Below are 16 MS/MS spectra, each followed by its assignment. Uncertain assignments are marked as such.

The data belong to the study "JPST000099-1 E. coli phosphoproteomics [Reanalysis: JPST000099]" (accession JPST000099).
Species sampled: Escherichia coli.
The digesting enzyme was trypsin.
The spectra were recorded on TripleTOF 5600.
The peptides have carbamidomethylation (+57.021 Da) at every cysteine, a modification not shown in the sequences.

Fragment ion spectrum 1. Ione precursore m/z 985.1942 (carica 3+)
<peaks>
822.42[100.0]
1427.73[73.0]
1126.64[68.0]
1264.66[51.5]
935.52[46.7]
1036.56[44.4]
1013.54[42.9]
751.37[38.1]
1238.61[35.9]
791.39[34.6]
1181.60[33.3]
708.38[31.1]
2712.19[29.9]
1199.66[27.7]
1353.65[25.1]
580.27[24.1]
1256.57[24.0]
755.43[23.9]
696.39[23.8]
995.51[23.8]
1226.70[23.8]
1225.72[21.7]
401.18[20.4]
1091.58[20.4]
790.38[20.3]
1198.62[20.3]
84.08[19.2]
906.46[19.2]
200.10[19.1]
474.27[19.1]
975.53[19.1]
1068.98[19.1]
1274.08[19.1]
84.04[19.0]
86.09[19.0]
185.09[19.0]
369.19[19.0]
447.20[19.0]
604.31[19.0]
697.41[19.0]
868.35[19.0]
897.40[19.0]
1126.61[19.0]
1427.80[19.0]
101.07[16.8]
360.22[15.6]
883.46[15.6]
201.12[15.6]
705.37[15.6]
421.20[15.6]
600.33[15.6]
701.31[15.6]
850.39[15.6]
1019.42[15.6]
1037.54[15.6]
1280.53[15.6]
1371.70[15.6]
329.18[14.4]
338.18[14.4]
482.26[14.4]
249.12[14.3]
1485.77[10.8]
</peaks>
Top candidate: RLQLADGSTALVTTVYDLTLANYGLER
Confidence in the match: 90%
Lower-ranked matches: -
Modified residues: none
Protein: Respiratory nitrate reductase 1 alpha chain (narG, P09152)
Location: 460-486
Protein's organism: Escherichia coli
Fragment ions: 474.27 = y4+, 697.41 = b6+, 705.37 = y12-H2O++, 751.37 = y6+, 755.43 = b15-NH3++, 822.42 = y7+, 935.52 = y8+, 995.51 = b10-H2O+, 1013.54 = b10+, 1036.56 = y9+, 1091.58 = y20-H2O++, 1126.61 = b11+, 1225.72 = b12+, 1264.66 = y11+, 1427.73 = y12+, 1427.80 = b14+

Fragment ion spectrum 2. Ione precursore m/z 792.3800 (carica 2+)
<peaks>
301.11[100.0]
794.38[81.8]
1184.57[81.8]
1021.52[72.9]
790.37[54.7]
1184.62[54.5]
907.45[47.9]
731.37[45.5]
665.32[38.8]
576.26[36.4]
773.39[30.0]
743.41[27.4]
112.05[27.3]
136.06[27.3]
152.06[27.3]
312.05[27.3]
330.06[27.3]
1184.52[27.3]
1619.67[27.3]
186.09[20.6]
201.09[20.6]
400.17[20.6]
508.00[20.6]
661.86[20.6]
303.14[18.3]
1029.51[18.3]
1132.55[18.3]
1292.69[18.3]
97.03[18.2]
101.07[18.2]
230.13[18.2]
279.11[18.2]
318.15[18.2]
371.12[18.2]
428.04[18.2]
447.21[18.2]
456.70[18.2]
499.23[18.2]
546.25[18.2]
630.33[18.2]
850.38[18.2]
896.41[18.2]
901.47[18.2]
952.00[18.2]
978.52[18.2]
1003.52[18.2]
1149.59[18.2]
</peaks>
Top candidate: DGQVYNIAFENGEK
Confidence in the match: 90%
Lower-ranked matches: -
Modified residues: none
Protein: DNA topoisomerase 4 subunit B (parE, P20083)
Location: 133-146
Protein's organism: Escherichia coli
Fragment ions: 101.07 = Imm-Q, 301.11 = b3+, 576.26 = y5+, 790.37 = b7+, 794.38 = y7+, 907.45 = y8+, 1184.57 = y10+

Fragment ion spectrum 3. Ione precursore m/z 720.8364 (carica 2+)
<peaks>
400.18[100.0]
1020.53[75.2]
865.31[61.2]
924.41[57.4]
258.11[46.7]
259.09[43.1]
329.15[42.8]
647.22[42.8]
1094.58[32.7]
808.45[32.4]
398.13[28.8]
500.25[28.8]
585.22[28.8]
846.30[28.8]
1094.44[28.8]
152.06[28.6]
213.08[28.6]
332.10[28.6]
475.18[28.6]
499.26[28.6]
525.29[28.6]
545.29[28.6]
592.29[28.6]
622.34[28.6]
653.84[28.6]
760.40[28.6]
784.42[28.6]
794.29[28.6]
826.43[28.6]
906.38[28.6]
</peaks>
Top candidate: EGAAAGGARSGHEDR
Confidence in the match: 60%
Lower-ranked matches: -
Fragment ions: 258.11 = b3+, 329.15 = b4+, 400.18 = b5+

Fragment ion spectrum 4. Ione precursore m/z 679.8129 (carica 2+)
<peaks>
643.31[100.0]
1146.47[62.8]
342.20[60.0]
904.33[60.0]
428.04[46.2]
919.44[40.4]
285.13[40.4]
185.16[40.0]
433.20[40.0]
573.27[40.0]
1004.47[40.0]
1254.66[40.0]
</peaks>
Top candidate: IVEIYGPES[Phospho]SGK
Confidence in the match: 45%
Lower-ranked matches: IVEIYGPESS[Phospho]GK (45%)
Same sequence; the site is what is uncertain.
Protein: Protein RecA (recA, P0A7G8)
Location: 62-73
Protein's organism: Escherichia coli
Fragment ions (top candidate): 342.20 = b3+, 643.31 = y7-H3PO4+, 904.33 = y8+, 919.44 = y9-H3PO4+, 1146.47 = y10+

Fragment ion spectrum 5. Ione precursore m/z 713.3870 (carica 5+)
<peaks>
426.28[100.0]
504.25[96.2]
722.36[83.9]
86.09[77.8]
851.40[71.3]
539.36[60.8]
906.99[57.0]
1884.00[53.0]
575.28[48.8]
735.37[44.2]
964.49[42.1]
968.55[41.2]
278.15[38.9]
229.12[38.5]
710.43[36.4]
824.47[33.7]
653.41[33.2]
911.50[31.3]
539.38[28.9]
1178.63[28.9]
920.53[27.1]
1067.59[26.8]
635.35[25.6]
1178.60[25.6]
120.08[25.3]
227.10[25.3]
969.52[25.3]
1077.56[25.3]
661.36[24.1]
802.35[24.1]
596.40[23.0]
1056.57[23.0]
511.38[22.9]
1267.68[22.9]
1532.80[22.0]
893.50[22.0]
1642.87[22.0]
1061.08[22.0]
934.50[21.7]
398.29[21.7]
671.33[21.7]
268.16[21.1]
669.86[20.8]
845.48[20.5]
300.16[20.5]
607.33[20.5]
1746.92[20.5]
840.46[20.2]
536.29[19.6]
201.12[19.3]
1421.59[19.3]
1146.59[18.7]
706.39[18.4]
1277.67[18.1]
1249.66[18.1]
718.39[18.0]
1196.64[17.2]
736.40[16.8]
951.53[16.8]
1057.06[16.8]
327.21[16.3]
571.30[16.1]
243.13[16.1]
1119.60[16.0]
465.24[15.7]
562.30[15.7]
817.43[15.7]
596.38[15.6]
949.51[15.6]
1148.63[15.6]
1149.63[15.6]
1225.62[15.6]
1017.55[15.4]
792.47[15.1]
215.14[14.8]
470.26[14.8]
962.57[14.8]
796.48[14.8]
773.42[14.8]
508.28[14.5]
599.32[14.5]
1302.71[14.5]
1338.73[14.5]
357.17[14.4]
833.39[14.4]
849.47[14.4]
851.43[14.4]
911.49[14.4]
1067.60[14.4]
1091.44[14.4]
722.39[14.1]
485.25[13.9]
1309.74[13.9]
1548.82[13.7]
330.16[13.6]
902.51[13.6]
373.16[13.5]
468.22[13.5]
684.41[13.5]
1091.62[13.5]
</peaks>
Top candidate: RVAVIGGGNSGVEAAIDLAGIVEHVTLLEFAPEMK
Confidence in the match: 99%
Lower-ranked matches: -
Modified residues: none
Protein: Alkyl hydroperoxide reductase subunit F (ahpF, P35340)
Location: 357-391
Protein's organism: Escherichia coli
Fragment ions: 86.09 = Imm-L/I, 120.08 = b2-NH3++, 201.12 = int. VT, 227.10 = int. PE, 229.12 = int. VE, 243.13 = int. LE, 278.15 = y2+, 300.16 = int. VEA, 327.21 = b3+, 357.17 = int. GVEA, 398.29 = a4+, 426.28 = b4+, 504.25 = y4+, 539.36 = b5+, 575.28 = y5+, 596.38 = b6+, 653.41 = b7+, 669.86 = b15++, 710.43 = b8+, 722.36 = y6+, 824.47 = b9+, 833.39 = y7-H2O+, 840.46 = b18++, 851.40 = y7+, 893.50 = b10-H2O+, 906.99 = y16++, 911.50 = b10+, 964.49 = y8+, 1056.57 = y19++, 1067.59 = b12+, 1077.56 = y9+, 1148.63 = y21++, 1178.60 = y10+, 1178.63 = b13-H2O+, 1196.64 = b13+, 1249.66 = b14-H2O+, 1267.68 = b14+, 1277.67 = y11+, 1338.73 = b15+, 1548.82 = b17-H2O+, 1642.87 = y14+, 1884.00 = y17+

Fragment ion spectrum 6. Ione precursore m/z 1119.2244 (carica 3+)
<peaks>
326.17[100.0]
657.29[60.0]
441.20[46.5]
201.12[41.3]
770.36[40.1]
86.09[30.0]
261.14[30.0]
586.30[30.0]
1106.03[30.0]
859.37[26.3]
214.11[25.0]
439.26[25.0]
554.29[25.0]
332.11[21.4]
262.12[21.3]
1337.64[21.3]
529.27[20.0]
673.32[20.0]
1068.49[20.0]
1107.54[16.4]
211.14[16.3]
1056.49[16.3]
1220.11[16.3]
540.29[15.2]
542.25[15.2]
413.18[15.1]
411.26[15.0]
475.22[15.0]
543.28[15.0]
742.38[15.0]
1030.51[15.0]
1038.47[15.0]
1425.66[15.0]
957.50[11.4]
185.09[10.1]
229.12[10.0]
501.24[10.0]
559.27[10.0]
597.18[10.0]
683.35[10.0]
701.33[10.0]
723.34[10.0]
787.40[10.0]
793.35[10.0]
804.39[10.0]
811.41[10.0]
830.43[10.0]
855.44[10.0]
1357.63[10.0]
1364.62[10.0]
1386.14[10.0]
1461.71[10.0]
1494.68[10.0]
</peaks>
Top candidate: VNFGGVTFFSGDHLYADNTGIILSEDPLDIE
Confidence in the match: 60%
Lower-ranked matches: -
Fragment ions: 214.11 = b2+, 261.14 = y2+, 475.22 = b5+, 586.30 = y5+, 701.33 = y6+, 804.39 = b8-H2O+, 1030.51 = y9+, 1056.49 = b10+, 1220.11 = b23++, 1425.66 = b27-NH3++

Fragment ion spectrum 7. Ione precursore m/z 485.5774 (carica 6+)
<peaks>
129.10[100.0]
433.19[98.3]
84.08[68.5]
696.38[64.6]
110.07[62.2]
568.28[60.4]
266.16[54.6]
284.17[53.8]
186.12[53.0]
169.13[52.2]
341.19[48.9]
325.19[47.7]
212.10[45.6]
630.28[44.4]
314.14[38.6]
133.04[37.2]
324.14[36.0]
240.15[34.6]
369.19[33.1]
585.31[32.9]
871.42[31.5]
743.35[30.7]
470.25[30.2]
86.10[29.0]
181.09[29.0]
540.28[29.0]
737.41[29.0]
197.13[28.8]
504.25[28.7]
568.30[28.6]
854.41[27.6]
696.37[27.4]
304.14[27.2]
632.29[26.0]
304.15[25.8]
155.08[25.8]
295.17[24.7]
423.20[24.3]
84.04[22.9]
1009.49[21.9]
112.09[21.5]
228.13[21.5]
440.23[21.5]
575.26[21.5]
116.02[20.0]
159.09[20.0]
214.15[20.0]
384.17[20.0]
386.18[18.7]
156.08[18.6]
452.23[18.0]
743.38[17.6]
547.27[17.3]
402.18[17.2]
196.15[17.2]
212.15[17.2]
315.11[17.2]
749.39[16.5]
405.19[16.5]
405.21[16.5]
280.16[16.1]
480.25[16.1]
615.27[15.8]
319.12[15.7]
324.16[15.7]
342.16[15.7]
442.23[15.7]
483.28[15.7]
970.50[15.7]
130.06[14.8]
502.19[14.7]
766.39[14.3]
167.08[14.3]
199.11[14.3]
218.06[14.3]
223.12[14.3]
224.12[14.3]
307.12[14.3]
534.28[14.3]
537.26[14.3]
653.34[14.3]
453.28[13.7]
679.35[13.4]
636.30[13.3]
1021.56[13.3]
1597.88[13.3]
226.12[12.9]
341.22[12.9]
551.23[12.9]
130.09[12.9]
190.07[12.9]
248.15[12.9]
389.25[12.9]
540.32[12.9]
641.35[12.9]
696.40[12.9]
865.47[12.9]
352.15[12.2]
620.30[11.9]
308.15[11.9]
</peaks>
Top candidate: RM[Oxidation]EAAGKPTDKPNLVCGPVQICWHK
Confidence in the match: 99%
Lower-ranked matches: -
Modified residues: oxidation on M2
Fragment ions: 84.04 = Imm-E-H2O, 86.10 = Imm-L/I, 110.07 = Imm-H, 112.09 = Imm-R-NH3, 129.10 = y1-H2O+, 133.04 = Imm-C(cam), 159.09 = Imm-W, 240.15 = b2-CH4SO+, 266.16 = y2-H2O+, 284.17 = y2+, 304.15 = b2+, 314.14 = int. PTD, 324.16 = y7+++, 325.19 = int. PNL, 341.22 = int. VQI, 369.19 = b3-CH4SO+, 402.18 = int. QIC, 405.19 = a3+, 433.19 = b3+, 440.23 = b4-CH4SO+, 453.28 = int. KPNL, 470.25 = y3+, 534.28 = y8++, 537.26 = b10++, 547.27 = a5+, 575.26 = b5+, 630.28 = y4+, 632.29 = b6+, 696.38 = b7-CH4SO+, 743.35 = b7-NH3+, 743.38 = y5+, 854.41 = y14++, 871.42 = y6+, 970.50 = y7+

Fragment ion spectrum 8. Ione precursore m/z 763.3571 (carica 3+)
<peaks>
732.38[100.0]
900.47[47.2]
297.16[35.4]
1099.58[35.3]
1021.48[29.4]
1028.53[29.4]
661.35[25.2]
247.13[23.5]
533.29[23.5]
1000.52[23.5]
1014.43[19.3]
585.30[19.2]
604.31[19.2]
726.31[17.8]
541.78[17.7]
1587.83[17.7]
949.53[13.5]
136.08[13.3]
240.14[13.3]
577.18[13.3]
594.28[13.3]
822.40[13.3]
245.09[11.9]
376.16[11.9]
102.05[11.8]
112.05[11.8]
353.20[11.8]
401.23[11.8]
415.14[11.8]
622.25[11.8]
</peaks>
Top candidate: YNRVAGAPAQAAGNNDLDNELD
Confidence in the match: 90%
Lower-ranked matches: -
Modified residues: none
Protein: PTS system mannose-specific EIIC component (manY, P69803)
Location: 245-266
Protein's organism: Escherichia coli
Fragment ions: 102.05 = Imm-E, 136.08 = Imm-Y, 247.13 = y2+, 297.16 = int. PAQ, 533.29 = b4+, 541.78 = b11-NH3++, 661.35 = b6+, 732.38 = b7+, 900.47 = b9+, 1021.48 = b20++, 1028.53 = b10+, 1099.58 = b11+

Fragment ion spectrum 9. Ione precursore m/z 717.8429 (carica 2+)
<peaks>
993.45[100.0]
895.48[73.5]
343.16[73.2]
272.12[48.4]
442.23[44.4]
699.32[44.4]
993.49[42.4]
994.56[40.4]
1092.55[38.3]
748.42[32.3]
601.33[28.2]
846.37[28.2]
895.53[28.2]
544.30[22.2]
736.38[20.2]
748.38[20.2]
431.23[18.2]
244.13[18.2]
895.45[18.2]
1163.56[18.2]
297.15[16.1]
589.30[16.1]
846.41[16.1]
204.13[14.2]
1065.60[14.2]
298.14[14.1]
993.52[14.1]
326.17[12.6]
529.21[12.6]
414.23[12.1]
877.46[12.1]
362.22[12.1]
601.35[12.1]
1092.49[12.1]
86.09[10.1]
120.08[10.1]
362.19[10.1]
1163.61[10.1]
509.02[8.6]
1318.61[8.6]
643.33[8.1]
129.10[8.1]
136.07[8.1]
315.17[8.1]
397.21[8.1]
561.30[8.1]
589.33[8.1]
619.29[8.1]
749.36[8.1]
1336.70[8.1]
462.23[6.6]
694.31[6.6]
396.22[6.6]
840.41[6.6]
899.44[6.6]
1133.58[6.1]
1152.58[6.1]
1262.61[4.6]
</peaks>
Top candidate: GDVAVFFGLSGT[Phospho]GK
Confidence in the match: 65%
Lower-ranked matches: GDVAVFFGLS[Phospho]GTGK (30%)
Same sequence; the site is what is uncertain.
Protein: Phosphoenolpyruvate carboxykinase (ATP) (pckA, Q8X733)
Location: 241-254
Protein's organism: Escherichia coli
Fragment ions (top candidate): 120.08 = Imm-F, 244.13 = a3+, 272.12 = b3+, 315.17 = a4+, 343.16 = b4+, 431.23 = y5-H3PO4+, 442.23 = b5+, 529.21 = y5+, 544.30 = y6-H3PO4+, 589.30 = b6+, 601.33 = y7-H3PO4+, 699.32 = y7+, 736.38 = b7+, 846.37 = y8+, 895.48 = y9-H3PO4+, 993.45 = y9+, 993.52 = b10+, 994.56 = y10-H3PO4+, 1065.60 = y11-H3PO4+, 1092.49 = y10+, 1133.58 = b12-H3PO4+, 1163.56 = y11+, 1262.61 = y12+

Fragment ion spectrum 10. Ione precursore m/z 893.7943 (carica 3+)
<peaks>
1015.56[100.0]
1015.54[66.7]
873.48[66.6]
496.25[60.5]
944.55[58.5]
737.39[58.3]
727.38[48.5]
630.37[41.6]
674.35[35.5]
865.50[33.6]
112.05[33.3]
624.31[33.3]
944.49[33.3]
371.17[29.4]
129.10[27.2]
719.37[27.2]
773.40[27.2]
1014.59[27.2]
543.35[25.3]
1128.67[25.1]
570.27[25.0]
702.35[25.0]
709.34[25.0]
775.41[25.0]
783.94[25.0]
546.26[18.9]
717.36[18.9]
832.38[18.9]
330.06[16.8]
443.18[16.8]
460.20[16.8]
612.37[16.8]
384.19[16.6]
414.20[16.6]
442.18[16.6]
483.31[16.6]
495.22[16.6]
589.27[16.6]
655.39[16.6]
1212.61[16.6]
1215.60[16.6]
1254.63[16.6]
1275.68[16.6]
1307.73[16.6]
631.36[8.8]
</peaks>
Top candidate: GS[Phospho]QQLQLKPGESAFIAANESPVTVK
Confidence in the match: 90%
Lower-ranked matches: -
Modified residues: phosphorylation on S2
Protein: Mannose-6-phosphate isomerase (manA, P00946)
Location: 355-379
Protein's organism: Escherichia coli
Fragment ions: 496.25 = b5-H3PO4+, 543.35 = y5+, 612.37 = y6-H2O+, 624.31 = b6-H3PO4+, 630.37 = y6+, 727.38 = b14-H3PO4++, 737.39 = b7-H3PO4+, 773.40 = y15-NH3++, 865.50 = b8-H3PO4+, 873.48 = y8+, 944.49 = y9+, 1015.54 = y10+, 1275.68 = y12+

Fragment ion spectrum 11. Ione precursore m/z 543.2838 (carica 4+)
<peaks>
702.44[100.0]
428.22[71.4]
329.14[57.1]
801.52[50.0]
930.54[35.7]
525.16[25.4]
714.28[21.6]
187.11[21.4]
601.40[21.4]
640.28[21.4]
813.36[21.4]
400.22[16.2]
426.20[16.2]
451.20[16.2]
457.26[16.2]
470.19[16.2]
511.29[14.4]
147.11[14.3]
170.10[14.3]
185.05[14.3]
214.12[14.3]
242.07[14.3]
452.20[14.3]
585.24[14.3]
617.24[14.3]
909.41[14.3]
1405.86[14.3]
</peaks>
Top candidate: DVNVPDIGSDEVEVTEILVK
Confidence in the match: 90%
Lower-ranked matches: -
Modified residues: none
Protein: Dihydrolipoyllysine-residue acetyltransferase component of pyruvate dehydrogenase complex (aceF, P06959)
Location: 107-126
Protein's organism: Escherichia coli
Fragment ions: 147.11 = y1+, 187.11 = a2+, 329.14 = b3+, 400.22 = a4+, 428.22 = b4+, 457.26 = y8-NH3++, 601.40 = y5+, 702.44 = y6+, 801.52 = y7+, 930.54 = y8+

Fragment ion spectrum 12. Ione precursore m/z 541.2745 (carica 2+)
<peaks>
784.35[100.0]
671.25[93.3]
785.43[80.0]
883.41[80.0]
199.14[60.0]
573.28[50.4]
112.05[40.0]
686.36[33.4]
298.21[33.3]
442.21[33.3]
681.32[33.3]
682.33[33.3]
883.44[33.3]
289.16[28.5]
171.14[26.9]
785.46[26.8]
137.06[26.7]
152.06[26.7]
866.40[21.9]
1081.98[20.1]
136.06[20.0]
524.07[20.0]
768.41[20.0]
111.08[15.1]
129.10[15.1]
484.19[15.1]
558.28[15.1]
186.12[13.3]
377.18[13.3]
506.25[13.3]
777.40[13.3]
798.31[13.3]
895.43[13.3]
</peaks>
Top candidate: VVVLSNT[Phospho]NR
Confidence in the match: 70%
Lower-ranked matches: VVVLS[Phospho]NTNR (25%)
Same sequence; the site is what is uncertain.
Protein: Alpha-D-glucose 1-phosphate phosphatase YihX (yihX, P0A8Y3)
Location: 103-111
Protein's organism: Escherichia coli
Fragment ions (top candidate): 199.14 = b2+, 289.16 = y2+, 298.21 = b3+, 442.21 = y7++, 573.28 = y5-H3PO4+, 671.25 = y5+, 686.36 = y6-H3PO4+, 784.35 = y6+, 785.43 = y7-H3PO4+, 883.41 = y7+

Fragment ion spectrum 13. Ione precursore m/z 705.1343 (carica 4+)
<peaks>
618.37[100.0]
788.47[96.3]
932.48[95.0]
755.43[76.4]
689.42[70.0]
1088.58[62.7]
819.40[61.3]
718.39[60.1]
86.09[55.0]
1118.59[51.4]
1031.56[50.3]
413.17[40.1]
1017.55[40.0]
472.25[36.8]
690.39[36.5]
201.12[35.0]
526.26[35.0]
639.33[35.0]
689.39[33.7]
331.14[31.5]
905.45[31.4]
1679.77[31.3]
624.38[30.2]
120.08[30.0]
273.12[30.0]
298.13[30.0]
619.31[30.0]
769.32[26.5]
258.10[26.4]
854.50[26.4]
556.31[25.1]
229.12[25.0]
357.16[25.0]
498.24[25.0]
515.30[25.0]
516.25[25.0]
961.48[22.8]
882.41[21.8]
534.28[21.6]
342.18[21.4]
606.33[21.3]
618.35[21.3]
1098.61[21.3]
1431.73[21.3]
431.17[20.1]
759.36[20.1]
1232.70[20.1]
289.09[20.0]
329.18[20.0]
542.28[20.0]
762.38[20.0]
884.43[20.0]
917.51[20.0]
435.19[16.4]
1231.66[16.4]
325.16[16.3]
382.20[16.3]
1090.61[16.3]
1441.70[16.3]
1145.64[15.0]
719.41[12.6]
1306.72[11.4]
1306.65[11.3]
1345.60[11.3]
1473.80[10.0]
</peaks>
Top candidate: VGEALEYGIVGINTGIISNEVAPFGGIK
Confidence in the match: 90%
Lower-ranked matches: -
Modified residues: none
Protein: Succinate-semialdehyde dehydrogenase [NADP(+)] GabD (gabD, P25526)
Location: 429-456
Protein's organism: Escherichia coli
Fragment ions: 86.09 = Imm-L/I, 120.08 = Imm-F, 329.18 = int. INT, 618.37 = y6+, 689.39 = y7+, 762.38 = b7+, 788.47 = y8+, 819.40 = b8+, 917.51 = y9+, 932.48 = b9+, 1031.56 = b10+, 1088.58 = b11+, 1118.59 = y11+, 1231.66 = y12+, 1473.80 = b15+

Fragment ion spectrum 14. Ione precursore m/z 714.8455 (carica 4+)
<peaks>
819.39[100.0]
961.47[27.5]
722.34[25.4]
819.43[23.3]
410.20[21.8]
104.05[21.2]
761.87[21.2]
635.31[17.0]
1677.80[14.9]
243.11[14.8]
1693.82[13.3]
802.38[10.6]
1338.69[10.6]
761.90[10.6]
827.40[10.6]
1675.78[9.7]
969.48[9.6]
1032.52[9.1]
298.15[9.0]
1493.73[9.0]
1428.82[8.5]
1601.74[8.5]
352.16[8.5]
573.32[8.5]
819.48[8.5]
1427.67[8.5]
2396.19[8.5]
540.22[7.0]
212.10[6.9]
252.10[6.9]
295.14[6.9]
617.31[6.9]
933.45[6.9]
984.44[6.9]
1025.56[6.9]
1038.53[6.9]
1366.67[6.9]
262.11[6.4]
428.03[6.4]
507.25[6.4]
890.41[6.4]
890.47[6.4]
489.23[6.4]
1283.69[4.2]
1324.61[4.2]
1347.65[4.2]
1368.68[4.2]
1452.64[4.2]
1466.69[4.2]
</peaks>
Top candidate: GNPTVEAEVHLEGGFVGMAAAPSGASTGSR
Confidence in the match: 90%
Lower-ranked matches: -
Modified residues: none
Protein: Enolase (eno, P0A6Q1)
Location: 17-46
Protein's organism: Escherichia coli
Fragment ions: 104.05 = Imm-M, 212.10 = int. NP, 252.10 = b3-NH3+, 352.16 = b4-H2O+, 410.20 = y9++, 507.25 = y5+, 635.31 = y7+, 722.34 = y8+, 802.38 = y9-NH3+, 819.39 = y9+, 961.47 = y11+, 1032.52 = y12+, 1466.69 = y16+, 1675.78 = b17-H2O+, 1693.82 = b17+

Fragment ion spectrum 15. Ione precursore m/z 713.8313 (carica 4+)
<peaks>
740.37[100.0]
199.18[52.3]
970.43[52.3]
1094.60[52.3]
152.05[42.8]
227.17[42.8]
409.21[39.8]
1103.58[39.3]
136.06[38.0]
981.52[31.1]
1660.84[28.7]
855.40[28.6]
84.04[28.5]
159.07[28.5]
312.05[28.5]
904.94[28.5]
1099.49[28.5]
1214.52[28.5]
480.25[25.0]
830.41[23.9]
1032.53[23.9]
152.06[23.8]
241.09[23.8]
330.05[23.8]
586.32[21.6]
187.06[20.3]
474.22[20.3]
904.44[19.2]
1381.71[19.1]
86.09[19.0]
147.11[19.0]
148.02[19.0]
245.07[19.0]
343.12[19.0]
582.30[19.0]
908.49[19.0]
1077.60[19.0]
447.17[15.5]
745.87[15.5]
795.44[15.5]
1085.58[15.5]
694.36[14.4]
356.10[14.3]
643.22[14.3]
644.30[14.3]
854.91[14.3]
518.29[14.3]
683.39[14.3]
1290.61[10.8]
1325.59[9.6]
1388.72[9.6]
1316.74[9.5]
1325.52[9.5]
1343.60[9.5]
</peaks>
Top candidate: DASSIVLHSALSAEEQDEDDPYADFK
Confidence in the match: 90%
Lower-ranked matches: -
Modified residues: none
Protein: Uncharacterized protein YaiL (yaiL, P51024)
Location: 147-172
Protein's organism: Escherichia coli
Fragment ions: 343.12 = b4-H2O+, 409.21 = y3+, 474.22 = b5+, 480.25 = y4+, 582.30 = b12-H2O++, 740.37 = y6+, 855.40 = y7+, 970.43 = y8+, 981.52 = b10+, 1094.60 = b11+, 1099.49 = y9+, 1214.52 = y10+, 1325.52 = y11-NH3+, 1381.71 = b14+

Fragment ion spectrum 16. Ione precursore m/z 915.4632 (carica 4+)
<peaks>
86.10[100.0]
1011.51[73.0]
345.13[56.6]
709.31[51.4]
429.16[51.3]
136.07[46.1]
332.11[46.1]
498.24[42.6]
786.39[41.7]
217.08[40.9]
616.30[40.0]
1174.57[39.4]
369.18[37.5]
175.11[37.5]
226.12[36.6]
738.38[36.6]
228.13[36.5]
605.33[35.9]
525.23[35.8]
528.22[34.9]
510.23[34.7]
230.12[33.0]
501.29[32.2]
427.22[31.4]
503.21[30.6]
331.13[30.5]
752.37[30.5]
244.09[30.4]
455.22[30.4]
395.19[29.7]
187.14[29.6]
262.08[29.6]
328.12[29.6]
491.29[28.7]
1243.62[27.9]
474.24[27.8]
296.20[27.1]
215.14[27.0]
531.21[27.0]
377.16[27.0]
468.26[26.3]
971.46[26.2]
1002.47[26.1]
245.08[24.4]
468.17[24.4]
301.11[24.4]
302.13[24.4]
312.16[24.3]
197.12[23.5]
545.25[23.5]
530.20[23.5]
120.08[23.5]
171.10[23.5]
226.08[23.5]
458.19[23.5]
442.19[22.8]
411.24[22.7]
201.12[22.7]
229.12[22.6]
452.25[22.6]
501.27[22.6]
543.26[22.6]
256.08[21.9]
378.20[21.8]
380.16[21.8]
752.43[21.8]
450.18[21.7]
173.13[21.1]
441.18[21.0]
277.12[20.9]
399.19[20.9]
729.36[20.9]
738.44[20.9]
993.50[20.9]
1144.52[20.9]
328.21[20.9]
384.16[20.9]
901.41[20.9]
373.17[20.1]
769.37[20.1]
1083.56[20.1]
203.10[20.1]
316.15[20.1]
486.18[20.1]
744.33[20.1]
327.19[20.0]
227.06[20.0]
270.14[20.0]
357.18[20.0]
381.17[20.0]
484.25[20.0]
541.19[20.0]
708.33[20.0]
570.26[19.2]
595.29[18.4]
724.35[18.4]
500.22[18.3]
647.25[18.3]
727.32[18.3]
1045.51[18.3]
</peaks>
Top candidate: ITTDNAQINLVTQDVTSEDLVTLYGTTFNSSGLK
Confidence in the match: 90%
Lower-ranked matches: -
Modified residues: none
Protein: Lipopolysaccharide export system protein LptC (lptC, P0ADW1)
Location: 129-162
Protein's organism: Escherichia coli
Fragment ions: 86.10 = Imm-L/I, 120.08 = Imm-F, 187.14 = a2+, 215.14 = b2+, 427.22 = y8++, 491.29 = y5+, 545.25 = b5+, 605.33 = y6+, 616.30 = b6+, 727.32 = b7-NH3+, 971.46 = b9+, 993.50 = y10-H2O+, 1011.51 = y10+, 1174.57 = y11+